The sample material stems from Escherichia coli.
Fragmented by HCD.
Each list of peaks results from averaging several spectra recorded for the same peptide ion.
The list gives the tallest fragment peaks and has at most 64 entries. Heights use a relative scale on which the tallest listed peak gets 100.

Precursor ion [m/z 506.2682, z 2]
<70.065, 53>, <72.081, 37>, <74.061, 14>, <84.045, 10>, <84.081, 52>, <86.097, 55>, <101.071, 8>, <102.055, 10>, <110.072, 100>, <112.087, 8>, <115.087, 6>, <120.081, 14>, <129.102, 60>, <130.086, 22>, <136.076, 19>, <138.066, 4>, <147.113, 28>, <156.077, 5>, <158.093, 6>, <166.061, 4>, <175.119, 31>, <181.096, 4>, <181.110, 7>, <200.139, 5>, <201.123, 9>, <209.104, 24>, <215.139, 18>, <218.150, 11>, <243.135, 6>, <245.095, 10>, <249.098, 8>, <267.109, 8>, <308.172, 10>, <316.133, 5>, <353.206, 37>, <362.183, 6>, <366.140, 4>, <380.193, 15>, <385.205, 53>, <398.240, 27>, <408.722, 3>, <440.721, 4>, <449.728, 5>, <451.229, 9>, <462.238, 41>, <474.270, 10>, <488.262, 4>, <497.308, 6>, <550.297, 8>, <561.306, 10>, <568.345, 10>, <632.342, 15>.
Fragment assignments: y1 +K at 147.113, y2 +A at 218.150, y4 +PM(+15.99) at 462.238, y5 +V at 561.306, y6 +A at 632.342, y7²⁺ +H at 385.205, y8²⁺ +E at 449.728, b2 +LE at 243.135, b3 +H at 380.193, b4 +A at 451.229, b5 +V at 550.297, y1-H2O at 129.102, y1-NH3 at 130.086, y2-H2O at 200.139, y2-NH3 at 201.123, y4-CH4SO at 398.240, y5-CH4SO at 497.308, y6-CH4SO at 568.345, y7-CH4SO²⁺ at 353.206, y8-H2O²⁺ at 440.721, b3-H2O at 362.183, a2 at 215.139, precursor-CH4SO²⁺ at 474.270, int(HA-CO) at 181.110, int(HA) at 209.104, int(PM(+15.99)) at 245.095, int(EH-H2O) at 249.098, int(EH) at 267.109, int(HAV) at 308.172, int(PM(+15.99)A) at 316.133, Imm-P at 70.065, Imm-V at 72.081, Imm-E-H2O at 84.045, Imm-K-NH3 at 84.081, Imm-L/I at 86.097, Imm-E at 102.055, Imm-H at 110.072
Possible sequences:
#1 LEHAVPM(+15.99)AK, probability 99%
Modified residues: oxidation on M7 | Theoretical neutral mass: 1010.5219 Da | Share of listed intensity explained: 86% | Source protein: KHG/KDPG aldolase (eda, P0A955) | Position in protein: 26-34 | Species: Escherichia coli